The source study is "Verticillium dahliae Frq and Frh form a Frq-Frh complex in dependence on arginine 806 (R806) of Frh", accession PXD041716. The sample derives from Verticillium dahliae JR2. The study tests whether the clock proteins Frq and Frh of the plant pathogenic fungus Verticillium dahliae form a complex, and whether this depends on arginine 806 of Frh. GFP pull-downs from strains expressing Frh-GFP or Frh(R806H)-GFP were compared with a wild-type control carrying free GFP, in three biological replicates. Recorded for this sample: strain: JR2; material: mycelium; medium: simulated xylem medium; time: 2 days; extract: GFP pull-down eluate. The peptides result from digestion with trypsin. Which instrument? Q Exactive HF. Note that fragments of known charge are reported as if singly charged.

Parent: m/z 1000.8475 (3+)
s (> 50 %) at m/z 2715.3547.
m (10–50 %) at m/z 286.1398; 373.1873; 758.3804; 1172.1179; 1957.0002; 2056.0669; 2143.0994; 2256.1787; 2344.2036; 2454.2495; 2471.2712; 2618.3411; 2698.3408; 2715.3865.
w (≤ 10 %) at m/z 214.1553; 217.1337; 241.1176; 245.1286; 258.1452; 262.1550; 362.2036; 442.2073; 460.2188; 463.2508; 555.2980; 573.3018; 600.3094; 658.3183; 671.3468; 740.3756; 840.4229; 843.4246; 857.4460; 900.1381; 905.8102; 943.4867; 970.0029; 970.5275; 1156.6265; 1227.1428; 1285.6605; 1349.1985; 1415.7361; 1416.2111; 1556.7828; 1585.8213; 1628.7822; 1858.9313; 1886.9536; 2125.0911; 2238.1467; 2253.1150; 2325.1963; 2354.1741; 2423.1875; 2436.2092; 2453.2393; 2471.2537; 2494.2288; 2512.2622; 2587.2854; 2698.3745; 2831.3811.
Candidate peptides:
- [Carbamidomethyl]-LDPFQSLSVASIERDESVLVSAHTSAGK [fair, 70%]
Assignments:
362.2036	y4
463.2508	y5
600.3094	y6
671.3468	y7
758.3804	y8
857.4460	y9
970.5275	y10
1156.6265	y12
843.4246	y16 2+
943.4867	y18 2+
1957.0002	y19
2056.0669	y20
2143.0994	y21
2256.1787	y22
1172.1179	y23 2+
2471.2712	y24
2618.3411	y25
2715.3865	y26
286.1398	b2
658.3183	b5
970.0029	y19-H2O 2+
2125.0911	y21-H2O
2325.1963	y23-H2O
2454.2495	y24-NH3
1227.1428	y24-H2O 2+
2698.3745	y26-NH3
1349.1985	y26-H2O 2+
840.4229	b7-H2O
258.1452	a2
217.1337	int PF-CO
245.1286	int PF
373.1873	int PFQ
460.2188	int PFQS
573.3018	int PFQSL